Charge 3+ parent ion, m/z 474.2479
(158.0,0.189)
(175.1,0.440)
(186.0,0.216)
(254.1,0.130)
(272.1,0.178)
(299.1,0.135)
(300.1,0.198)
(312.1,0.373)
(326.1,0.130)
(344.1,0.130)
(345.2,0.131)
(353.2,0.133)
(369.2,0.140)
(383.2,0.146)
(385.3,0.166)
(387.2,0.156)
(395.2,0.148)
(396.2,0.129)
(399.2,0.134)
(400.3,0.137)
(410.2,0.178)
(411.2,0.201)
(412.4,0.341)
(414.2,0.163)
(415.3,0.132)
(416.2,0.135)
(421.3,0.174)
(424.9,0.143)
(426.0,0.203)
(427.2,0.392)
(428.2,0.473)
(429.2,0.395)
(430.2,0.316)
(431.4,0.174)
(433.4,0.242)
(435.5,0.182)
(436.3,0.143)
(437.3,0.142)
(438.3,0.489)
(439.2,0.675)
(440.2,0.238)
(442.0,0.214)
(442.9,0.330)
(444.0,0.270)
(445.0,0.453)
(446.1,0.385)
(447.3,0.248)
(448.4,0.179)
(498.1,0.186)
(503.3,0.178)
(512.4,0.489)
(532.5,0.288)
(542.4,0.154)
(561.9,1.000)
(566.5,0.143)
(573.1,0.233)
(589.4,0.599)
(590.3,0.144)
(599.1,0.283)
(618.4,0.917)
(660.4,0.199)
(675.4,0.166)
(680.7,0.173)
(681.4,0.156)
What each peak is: 175.1 (y1 +R), 312.1 (y2 +H), 427.2 (y3 +D), 387.2 (y7++), 512.4 (y9++ +HL), 561.9 (y10++ +V), 618.4 (y11++ +I), 675.4 (y12++ +N), 186.0 (b2 +AN), 299.1 (b3 +I), 158.0 (a2 or y1-NH3), 498.1 (y4 or b10++)
Assignment: ANIVHLSSTADHR
Match probability: 0.99
Mods: none | Error: -0.0 ppm | Intensity explained: 28% | Source protein: Dihydrolipoamide acetyltransferase component of pyruvate dehydrogenase complex (TCDM_07278, V5BJF4) | Residues: 403-415 | Protein's organism: Trypanosoma cruzi | Neutral mass: 1419.722 Da | Order taken from the database: H5-L6, S7-A10

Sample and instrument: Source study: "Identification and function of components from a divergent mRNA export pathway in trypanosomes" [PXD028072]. The sample was prepared from Trypanosoma cruzi Dm28c. Sample details: strain: Dm28c; genotype: wild type. The proteins were cleaved with trypsin. Spectrometer: LTQ Orbitrap XL ETD. The fragment scans are low resolution (about ±0.5 m/z).